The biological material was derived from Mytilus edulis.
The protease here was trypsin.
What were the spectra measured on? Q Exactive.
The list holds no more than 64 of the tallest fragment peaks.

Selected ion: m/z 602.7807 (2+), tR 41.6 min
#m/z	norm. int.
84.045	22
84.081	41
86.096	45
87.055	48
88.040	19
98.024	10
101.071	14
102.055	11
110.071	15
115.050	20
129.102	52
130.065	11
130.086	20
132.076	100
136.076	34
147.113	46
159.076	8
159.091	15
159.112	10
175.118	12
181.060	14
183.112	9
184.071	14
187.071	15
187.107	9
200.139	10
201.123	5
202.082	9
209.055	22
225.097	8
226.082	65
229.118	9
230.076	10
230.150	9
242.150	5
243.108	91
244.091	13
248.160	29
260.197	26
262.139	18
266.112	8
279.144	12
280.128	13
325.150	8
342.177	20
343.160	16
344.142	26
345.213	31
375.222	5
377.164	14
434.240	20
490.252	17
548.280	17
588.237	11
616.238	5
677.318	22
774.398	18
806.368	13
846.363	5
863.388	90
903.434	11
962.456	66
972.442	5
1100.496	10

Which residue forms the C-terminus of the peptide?
That is lysine (K).

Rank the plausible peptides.
NQVGEENWTK
Match probability: 99%

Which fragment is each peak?
147.113 y1, 248.160 y2, 434.240 y3, 548.280 y4, 677.318 y5, 806.368 y6, 863.388 y7, 962.456 y8, 243.108 b2, 342.177 b3, 129.102 y1-H2O, 130.086 y1-NH3, 230.150 y2-H2O, 846.363 y7-NH3, 225.097 b2-H2O, 226.082 b2-NH3, 325.150 b3-NH3, 87.055 a1, 159.076 GE-CO internal, 187.071 GE internal, 244.091 EN internal, 84.045 immonium E-H2O, 84.081 immonium K-NH3, 101.071 immonium Q, 102.055 immonium E, 159.091 immonium W

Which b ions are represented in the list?
b2 and b3.